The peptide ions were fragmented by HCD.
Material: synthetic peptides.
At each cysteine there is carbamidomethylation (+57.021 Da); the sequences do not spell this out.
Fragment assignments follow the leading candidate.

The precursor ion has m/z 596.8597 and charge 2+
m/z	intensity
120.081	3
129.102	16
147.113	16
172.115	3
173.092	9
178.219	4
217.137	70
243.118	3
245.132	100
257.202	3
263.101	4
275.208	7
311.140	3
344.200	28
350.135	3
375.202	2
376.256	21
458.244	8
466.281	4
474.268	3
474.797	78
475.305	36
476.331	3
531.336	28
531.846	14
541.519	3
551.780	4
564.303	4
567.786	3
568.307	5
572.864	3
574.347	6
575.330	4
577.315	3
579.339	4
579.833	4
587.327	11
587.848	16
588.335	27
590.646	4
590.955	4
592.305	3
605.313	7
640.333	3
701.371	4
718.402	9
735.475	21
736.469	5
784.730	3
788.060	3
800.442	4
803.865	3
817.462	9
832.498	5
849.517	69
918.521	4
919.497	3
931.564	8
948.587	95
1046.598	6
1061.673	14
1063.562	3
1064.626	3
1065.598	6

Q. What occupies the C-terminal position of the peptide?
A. It is lysine (K).

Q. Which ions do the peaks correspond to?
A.
m/z 147.113: y1
m/z 275.208: y2
m/z 376.256: y3
m/z 735.475: y6
m/z 849.517: y7
m/z 948.587: y8
m/z 474.797: y8^2
m/z 1061.673: y9
m/z 531.336: y9^2
m/z 245.132: b2
m/z 344.200: b3
m/z 458.244: b4
m/z 605.313: b5
m/z 718.402: b6
m/z 817.462: b7
m/z 918.521: b8
m/z 1046.598: b9
m/z 129.102: y1-H2O
m/z 832.498: y7-NH3
m/z 931.564: y8-NH3
m/z 466.281: y8-NH3^2
m/z 701.371: b6-NH3
m/z 800.442: b7-NH3
m/z 217.137: a2
m/z 577.315: a5
m/z 587.848: parent-H2O^2
m/z 375.202: int. NFL
m/z 474.268: int. LVNF
m/z 120.081: imm. F

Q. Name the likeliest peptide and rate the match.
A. MLVNFLVTKK
Confidence: confident

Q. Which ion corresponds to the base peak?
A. Identity of m/z 245.132: b2 - the first 2 residues (ML), charge 1+.